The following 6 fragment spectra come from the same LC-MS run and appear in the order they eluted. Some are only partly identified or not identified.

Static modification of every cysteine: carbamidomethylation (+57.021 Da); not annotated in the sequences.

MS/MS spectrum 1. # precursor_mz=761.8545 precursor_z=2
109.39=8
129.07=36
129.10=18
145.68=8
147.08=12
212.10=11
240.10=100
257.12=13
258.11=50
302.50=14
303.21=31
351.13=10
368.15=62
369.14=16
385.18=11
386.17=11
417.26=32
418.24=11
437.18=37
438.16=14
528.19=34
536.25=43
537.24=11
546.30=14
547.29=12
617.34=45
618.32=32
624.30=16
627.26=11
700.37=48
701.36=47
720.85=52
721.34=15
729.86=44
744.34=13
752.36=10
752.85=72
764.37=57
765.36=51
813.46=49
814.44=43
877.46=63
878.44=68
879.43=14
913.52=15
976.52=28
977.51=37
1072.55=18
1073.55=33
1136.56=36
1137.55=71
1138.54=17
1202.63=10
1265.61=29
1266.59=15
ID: EQQCVIM[+15.9949]AEN[+0.9840]RK (highly likely, 90%)
Modified residues: oxidation on M7 and deamidation on N10
Peaks accounted for: y1-H2O 129.10, b2-H2O 240.10, internal QQ 257.12, b2 258.11, y2 303.21, b3-H2O 368.15, b3-NH3 369.14, b3 386.17, y3 418.24, b4-H2O 528.19, y4 547.29, y5 618.32, y10-H2O 2+ 624.30, b5-H2O 627.26, y6-CH4SO 701.36, p-CH4SO 2+ 729.86, p-H2O 2+ 752.85, y6 765.36, y7-CH4SO 814.44, y7 878.44, y8-CH4SO 913.52, y8 977.51, y9-CH4SO 1073.55, y9 1137.55, y10 1265.61

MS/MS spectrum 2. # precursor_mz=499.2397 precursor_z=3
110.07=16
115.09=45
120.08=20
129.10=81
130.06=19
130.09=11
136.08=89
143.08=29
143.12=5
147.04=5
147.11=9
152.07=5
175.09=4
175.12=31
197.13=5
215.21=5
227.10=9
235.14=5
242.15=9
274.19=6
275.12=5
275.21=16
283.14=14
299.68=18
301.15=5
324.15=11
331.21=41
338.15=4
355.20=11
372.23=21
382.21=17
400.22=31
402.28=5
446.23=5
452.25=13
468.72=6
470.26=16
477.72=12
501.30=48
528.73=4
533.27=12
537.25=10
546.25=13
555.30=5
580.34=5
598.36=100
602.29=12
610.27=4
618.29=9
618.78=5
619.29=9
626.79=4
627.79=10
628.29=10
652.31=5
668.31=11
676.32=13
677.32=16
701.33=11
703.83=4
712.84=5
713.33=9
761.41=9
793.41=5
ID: unassigned

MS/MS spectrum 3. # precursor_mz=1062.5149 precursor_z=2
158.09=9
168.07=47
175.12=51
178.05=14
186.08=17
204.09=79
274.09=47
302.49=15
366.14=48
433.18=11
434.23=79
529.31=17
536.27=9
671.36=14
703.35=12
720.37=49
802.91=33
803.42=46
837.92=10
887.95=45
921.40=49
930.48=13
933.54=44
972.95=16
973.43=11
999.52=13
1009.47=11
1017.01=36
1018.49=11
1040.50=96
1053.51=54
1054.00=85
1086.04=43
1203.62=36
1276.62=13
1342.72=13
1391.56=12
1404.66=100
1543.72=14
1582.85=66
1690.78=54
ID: YGQ[+0.9840]TIRPICLPCTEGTTR (highly likely, 85%)
Modified residues: deamidation on Q3; Protein: Complement factor B (CFB, P00751)
Peaks accounted for: y1-NH3 158.09, y1 175.12, b4-H2O 433.18, y4 434.23, b6-NH3 703.35, b6 720.37, y15 2+ 887.95, y8 921.40, p-H2O 2+ 1053.51, p-NH3 2+ 1054.00, b10 1203.62, y12 1404.66, b13-H2O 1543.72, b14 1690.78

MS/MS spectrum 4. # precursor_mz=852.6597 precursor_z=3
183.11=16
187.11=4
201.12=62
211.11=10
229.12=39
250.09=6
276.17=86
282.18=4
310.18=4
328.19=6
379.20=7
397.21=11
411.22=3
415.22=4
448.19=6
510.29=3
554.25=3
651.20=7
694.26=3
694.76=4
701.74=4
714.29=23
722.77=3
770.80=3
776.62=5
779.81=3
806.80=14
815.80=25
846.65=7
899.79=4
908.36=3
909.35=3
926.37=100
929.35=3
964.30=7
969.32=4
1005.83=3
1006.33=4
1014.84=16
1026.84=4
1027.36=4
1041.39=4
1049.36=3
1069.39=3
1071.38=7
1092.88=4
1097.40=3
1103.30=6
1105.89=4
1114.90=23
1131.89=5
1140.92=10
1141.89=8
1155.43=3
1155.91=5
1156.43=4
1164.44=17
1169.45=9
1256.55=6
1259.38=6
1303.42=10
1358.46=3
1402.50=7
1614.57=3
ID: EVVSLTEACCAEGADPDCYDTR, carrying a calcium ion in place of two protons (+37.947 Da) at an undetermined site (highly likely, 90%)
Protein: Vitamin D-binding protein (GC, P02774)
Peaks accounted for: internal VS 187.11, a2 201.12, b2-H2O 211.11, b2 229.12, y2 276.17, b3-H2O 310.18, b3 328.19, b4-H2O 397.21, b4 415.22, b5-H2O 510.29, y4 554.25, internal PDCYD 651.20, y5 714.29, y20 3+ 776.62, p-H2O 3+ 846.65, y15 2+ 899.79, y7-H2O 908.36, y7-NH3 909.35, y7 926.37, y16 2+ 964.30, y17-H2O 2+ 1005.83, y17-NH3 2+ 1006.33, y17 2+ 1014.84, y8 1041.39, y18 2+ 1071.38, y19-H2O 2+ 1105.89, y19 2+ 1114.90, y20-H2O 2+ 1155.43, y20-NH3 2+ 1155.91, y20 2+ 1164.44, y10 1169.45

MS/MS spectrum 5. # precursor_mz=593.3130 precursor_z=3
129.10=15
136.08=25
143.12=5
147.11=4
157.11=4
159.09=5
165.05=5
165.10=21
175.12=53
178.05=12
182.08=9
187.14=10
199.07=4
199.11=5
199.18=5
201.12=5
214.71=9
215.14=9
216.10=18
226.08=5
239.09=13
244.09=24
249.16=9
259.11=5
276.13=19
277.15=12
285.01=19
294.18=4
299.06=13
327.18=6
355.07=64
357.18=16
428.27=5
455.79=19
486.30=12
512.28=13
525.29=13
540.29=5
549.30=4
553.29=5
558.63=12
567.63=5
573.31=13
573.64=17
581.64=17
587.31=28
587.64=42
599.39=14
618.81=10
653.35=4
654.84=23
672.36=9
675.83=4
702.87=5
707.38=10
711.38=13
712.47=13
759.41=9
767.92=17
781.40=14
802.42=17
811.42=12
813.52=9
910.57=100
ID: NELIPLIYLENPRR and a calcium ion in place of two protons (+37.947 Da), position not fixed by the fragments (about even, 40%)
Peaks accounted for: immonium Y 136.08, y1-H2O 157.11, y1 175.12, a2 216.10, b2-H2O 226.08, b2 244.09, b3 357.18, y3 428.27, y12 3+ 512.28, y4-NH3 525.29, b5-H2O 549.30, p-H2O 3+ 587.31, p-NH3 3+ 587.64, y10 2+ 654.84, y11-NH3 2+ 702.87, y11 2+ 711.38, y12-NH3 2+ 759.41, y12 2+ 767.92, b13 2+ 802.42

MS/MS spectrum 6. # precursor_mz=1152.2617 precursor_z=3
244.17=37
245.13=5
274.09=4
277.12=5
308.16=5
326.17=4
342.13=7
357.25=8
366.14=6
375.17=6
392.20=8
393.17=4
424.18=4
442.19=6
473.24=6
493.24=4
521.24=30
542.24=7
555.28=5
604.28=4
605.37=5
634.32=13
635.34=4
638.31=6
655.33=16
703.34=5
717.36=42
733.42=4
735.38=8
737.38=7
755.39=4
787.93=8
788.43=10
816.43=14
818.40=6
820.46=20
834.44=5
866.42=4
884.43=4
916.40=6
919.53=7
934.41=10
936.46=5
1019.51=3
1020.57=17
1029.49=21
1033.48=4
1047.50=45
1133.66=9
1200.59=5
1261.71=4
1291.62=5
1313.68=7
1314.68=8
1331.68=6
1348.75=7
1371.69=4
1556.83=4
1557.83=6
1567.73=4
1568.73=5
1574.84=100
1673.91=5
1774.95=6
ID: no reliable match

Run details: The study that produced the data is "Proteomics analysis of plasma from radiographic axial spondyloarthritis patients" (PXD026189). The sample comes from Homo sapiens. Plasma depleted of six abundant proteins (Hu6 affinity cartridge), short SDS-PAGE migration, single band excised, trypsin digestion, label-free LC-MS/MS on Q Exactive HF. Recorded for this sample: material: depleted plasma; time: baseline; treatment: none (pre-treatment); clinical group: axial spondyloarthritis, responder. Proteolysis was carried out with trypsin. The instrument was Q Exactive HF.